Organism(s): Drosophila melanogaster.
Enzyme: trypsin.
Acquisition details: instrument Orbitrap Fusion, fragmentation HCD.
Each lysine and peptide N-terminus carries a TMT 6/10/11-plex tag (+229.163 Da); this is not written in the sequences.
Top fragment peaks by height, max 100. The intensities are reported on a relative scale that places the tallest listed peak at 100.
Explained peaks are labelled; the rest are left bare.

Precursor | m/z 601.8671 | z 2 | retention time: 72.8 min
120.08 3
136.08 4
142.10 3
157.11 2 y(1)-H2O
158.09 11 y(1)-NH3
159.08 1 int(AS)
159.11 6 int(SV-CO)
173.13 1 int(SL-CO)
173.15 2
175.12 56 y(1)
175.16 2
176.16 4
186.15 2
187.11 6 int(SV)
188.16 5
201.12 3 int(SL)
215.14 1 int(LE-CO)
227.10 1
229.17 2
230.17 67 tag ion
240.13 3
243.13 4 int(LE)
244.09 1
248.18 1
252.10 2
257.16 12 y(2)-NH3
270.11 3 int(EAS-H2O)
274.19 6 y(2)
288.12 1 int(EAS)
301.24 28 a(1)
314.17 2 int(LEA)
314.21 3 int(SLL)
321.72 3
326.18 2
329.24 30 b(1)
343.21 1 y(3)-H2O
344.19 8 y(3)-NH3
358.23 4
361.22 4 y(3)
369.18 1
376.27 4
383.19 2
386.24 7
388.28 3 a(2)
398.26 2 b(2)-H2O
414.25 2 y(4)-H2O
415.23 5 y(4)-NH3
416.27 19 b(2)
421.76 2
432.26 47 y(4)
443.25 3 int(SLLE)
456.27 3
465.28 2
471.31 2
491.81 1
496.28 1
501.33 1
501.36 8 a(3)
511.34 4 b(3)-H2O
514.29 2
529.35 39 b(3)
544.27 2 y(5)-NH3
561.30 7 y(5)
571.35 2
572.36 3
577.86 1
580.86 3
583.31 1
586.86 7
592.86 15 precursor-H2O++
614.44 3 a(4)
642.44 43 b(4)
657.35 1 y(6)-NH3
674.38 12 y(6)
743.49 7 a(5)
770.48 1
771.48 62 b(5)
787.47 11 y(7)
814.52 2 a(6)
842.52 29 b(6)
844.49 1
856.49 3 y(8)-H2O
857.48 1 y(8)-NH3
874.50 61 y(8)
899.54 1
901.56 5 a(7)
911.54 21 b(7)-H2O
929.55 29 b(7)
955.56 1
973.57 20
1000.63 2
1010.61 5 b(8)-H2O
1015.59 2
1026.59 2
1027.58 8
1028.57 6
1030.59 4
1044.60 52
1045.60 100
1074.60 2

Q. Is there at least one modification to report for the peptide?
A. None.

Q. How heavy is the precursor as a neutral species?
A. Result 1201.720 Da; calc: (m/z − 1.00728) × 2.

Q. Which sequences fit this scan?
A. VSLLEASVR (99%)

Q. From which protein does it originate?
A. Ubiquinone biosynthesis O-methyltransferase, mitochondrial (Coq3, Q9VIF3), residues 182 to 190.

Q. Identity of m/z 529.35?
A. mz=529.35; ion=b(3); description=the first 3 residues (VSL), charge 1+